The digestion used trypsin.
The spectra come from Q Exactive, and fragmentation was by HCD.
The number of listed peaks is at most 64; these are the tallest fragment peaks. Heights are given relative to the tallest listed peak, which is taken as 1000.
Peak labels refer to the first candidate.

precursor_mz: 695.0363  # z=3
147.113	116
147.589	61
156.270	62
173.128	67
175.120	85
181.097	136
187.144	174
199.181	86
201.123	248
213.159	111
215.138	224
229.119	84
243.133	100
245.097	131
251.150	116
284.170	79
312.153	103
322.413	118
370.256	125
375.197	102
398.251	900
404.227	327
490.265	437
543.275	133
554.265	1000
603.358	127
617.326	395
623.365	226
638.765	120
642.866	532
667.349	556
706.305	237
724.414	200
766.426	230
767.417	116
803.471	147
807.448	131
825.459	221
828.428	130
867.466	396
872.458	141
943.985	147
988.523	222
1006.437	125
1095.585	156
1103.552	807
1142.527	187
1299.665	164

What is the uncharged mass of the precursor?
The m/z less the proton mass (1.00728), all multiplied by 3, is 2082.087 Da.

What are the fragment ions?
y1 at 147.113, y4 at 554.265, y5 at 667.349, y6 at 766.426, y7 at 867.466, y9 at 1095.585, b3 at 398.251, b5 at 623.365, b6 at 724.414, b7 at 825.459, b8 at 988.523, b9 at 1103.552, y4-CH4SO at 490.265, y6-NH3++ at 375.197, y7-CH4SO at 803.471, b7-H2O at 807.448, b7-H2O++ at 404.227, b9-H2O++ at 543.275, b11-H2O at 1299.665, a3 at 370.256, TV-CO internal at 173.128, IT-CO internal at 187.144, TV internal at 201.123, VL internal at 213.159, IT internal at 215.138, DI internal at 229.119, PM[Oxidation] internal at 245.097, PQTTYD internal at 706.305

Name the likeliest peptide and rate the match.
  RLQPQTTYDITVLPM[Oxidation]YK 99%

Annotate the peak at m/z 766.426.
The annotation at m/z 766.426 is y6, which stands for the last 6 residues (VLPMYK), charge 1+.

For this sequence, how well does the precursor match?
Against the calculated m/z of 695.0346, the error is +2.4 ppm.